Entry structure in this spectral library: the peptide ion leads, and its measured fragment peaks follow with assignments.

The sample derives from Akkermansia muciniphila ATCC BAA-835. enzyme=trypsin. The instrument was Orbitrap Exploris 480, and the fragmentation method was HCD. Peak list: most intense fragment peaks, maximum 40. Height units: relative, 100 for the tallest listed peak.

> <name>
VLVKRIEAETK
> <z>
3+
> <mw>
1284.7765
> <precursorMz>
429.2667
(537.318, 100) (y9++)|(593.861, 63) (y10++)|(630.393, 61)|(185.165, 56) (a2)|(201.123, 52)|(531.325, 50)|(129.102, 40) (y1-H2O)|(248.160, 39) (y2)|
(358.215, 38)|(487.784, 32) (y8++)|(571.283, 31)|(826.479, 29)|(222.656, 25)|(213.159, 24) (b2)|(229.118, 23)|(315.701, 23)|
(175.119, 19)|(403.230, 19)|(147.113, 17) (y1)|(396.243, 17) (y10+++)|(274.187, 15)|(939.562, 14)|(529.784, 13)|(130.086, 11) (y1-NH3)|
(642.318, 10)|(556.312, 10)|(565.301, 9)|(842.397, 9)|(528.314, 9) (y9-H2O++)|(727.410, 7)|(626.393, 7)|(927.525, 7)|
(472.269, 7)|(536.786, 7)|(421.240, 6)|(528.805, 6) (y9-NH3++)|(599.324, 6)|(798.487, 6)|(358.544, 6)|(102.055, 6) (imm(E))
Confidence: confident

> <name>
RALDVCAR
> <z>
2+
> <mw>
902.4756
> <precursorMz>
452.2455
(394.731, 100)|(805.394, 51)|(632.354, 33)|(129.102, 33)|(175.119, 30) (y1)|(519.270, 29)|(255.108, 20)|(690.367, 20)|
(443.735, 18) (parent-NH3++)|(658.333, 18) (b6)|(448.236, 17) (y4)|(729.372, 16) (b7)|(701.375, 13) (a7)|(195.088, 13)|(527.288, 12)|(434.233, 12)|
(213.087, 11)|(804.391, 11)|(386.219, 10)|(689.366, 9)|(561.324, 9)|(110.071, 9)|(158.092, 9) (y1-NH3)|(324.150, 9)|
(447.238, 8)|(443.240, 8) (parent-H2O++)|(229.130, 8) (y2-NH3)|(267.127, 7)|(747.381, 7) (y7)|(185.091, 7)|(560.325, 7)|(630.340, 6) (a6)|
(272.136, 6)|(104.053, 5)|(644.323, 5)|(186.124, 5)|(112.087, 5) (imm(R-NH3))|(446.239, 5)|(266.125, 5)|(342.128, 5)
Confidence: confident

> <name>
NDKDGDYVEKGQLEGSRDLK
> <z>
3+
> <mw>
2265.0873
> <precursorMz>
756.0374
(455.261, 100)|(244.165, 26)|(750.362, 22) (parent-NH3+++)|(212.103, 20)|(954.968, 20) (y17++)|(129.102, 19) (y1-H2O)|(438.234, 15)|(586.301, 15)|
(897.456, 11) (y16++)|(1102.584, 9) (y10)|(679.681, 9) (y18+++)|(260.197, 8) (y2)|(1003.958, 8) (b18++)|(804.422, 7) (y7)|(750.036, 6) (parent-H2O+++)|(513.251, 6)|
(917.508, 6) (y8)|(811.430, 6) (y14++)|(675.395, 5)|(615.845, 5) (y11++)|(430.229, 5)|(1019.022, 5) (y18++)|(473.198, 5) (b4)|(718.021, 4) (y19+++)|
(721.367, 4)|(147.113, 4) (y1)|(226.155, 4)|(946.460, 4)|(302.154, 3)|(744.688, 3)|(1036.422, 3) (b9)|(744.363, 3)|
(645.238, 3)|(738.391, 3)|(104.053, 3)|(729.896, 3) (y13++)|(437.252, 3)|(739.378, 3)|(1020.010, 3)|(907.379, 3) (b8)
Confidence: confident